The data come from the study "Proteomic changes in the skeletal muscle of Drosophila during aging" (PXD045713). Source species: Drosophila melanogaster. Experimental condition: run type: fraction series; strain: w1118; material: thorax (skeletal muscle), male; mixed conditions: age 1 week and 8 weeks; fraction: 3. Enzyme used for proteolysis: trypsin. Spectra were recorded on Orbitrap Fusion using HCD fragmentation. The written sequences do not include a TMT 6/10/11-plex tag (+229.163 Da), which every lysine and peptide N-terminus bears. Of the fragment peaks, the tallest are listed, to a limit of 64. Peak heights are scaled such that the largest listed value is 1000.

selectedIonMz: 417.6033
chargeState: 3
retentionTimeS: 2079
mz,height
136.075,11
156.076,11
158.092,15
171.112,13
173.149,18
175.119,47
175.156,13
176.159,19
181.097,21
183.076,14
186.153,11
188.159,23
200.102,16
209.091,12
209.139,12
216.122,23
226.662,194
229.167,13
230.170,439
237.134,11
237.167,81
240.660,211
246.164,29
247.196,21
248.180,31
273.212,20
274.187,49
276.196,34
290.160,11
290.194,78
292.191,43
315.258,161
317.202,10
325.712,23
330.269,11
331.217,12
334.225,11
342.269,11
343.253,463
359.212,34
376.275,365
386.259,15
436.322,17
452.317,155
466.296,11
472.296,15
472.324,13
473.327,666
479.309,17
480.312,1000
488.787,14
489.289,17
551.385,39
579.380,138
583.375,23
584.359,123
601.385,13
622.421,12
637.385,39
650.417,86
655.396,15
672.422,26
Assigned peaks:
480.312: b2
473.327: y2
343.253: b1
230.170: tag ion
376.275: y1
240.660: b2++
315.258: a1
452.317: a2
579.380: b3
584.359: y3-NH3
650.417: b4
237.167: y2++
290.194: b3++
551.385: a3
672.422: y4
325.712: b4++
583.375: y3-H2O
200.102: AQ internal
655.396: y4-NH3
601.385: y3
171.112: VA internal
622.421: a4
209.139: HV-CO internal
237.134: HV internal
Best hit: IHVAQPK
Estimated confidence: 99%
Formula: C52[13C]8H101N13[15N]2O13
Precursor error: -2.5 ppm
Intensity explained: 82%
Backbone bonds with an ion: 6 of 6
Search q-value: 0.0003
Stretches of unproven order: none